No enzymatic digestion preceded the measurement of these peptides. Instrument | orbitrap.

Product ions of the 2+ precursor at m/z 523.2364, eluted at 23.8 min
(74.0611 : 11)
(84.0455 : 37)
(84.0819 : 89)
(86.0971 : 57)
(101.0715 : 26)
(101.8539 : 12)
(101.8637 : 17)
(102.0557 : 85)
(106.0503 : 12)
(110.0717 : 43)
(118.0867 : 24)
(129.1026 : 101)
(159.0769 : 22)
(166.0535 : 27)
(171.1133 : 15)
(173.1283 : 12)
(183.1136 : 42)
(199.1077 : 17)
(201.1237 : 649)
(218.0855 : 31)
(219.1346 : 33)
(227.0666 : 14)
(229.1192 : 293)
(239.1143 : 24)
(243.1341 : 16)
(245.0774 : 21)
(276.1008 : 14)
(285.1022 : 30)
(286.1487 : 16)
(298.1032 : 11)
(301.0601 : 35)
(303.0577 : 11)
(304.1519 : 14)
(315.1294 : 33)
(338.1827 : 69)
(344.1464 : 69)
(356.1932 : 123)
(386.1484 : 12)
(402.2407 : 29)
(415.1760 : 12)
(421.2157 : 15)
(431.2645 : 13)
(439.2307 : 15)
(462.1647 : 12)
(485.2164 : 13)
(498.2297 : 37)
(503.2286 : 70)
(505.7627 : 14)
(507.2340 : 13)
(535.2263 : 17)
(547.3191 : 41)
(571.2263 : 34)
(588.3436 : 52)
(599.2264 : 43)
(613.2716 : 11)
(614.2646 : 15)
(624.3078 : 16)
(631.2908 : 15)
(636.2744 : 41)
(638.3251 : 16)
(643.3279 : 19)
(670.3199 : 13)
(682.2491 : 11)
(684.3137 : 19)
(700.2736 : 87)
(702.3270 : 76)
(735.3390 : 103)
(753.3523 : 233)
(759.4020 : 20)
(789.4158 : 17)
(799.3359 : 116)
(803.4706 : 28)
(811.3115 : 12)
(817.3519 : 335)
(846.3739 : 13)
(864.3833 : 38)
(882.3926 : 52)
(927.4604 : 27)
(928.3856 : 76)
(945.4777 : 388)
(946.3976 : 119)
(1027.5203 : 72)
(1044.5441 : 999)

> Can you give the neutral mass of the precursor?
First m/z − 1.00728, then × 2: 1044.458 Da.

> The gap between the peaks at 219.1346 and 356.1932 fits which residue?
The two peaks differ by 137.0586; this matches histidine (H), residue mass 137.0589.

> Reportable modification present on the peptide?
Yes, as follows: oxidation on M6.

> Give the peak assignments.
y_1+ at 118.0867, y_2+ at 219.1346, y_3+ at 356.1932, y_4+ at 503.2286, y_5+ at 631.2908, y_6+ at 702.3270, y_7+ at 817.3519, y_8+ at 946.3976, b_2+ at 229.1192, b_3+ at 344.1464, b_8+ at 928.3856, y_3-H2O+ at 338.1827, y_4-CH4SO+ at 439.2307, y_4-H2O+ at 485.2164, y_5-NH3+ at 614.2646, y_6-CH4SO+ at 638.3251, y_6-H2O+ at 684.3137, y_7-CH4SO+ at 753.3523, y_7-H2O+ at 799.3359, y_8-CH4SO+ at 882.3926, b_8-CH4SO+ at 864.3833, a_2+ at 201.1237, internal DAQ at 315.1294, internal M(+15.99)HT at 386.1484, internal DAQM(+15.99) at 462.1647, imm. T at 74.0611, imm. E-H2O at 84.0455, imm. Q at 101.0715, imm. E at 102.0557, imm. H at 110.0717

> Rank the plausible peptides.
* VEDAQM(+15.99)HTV - confident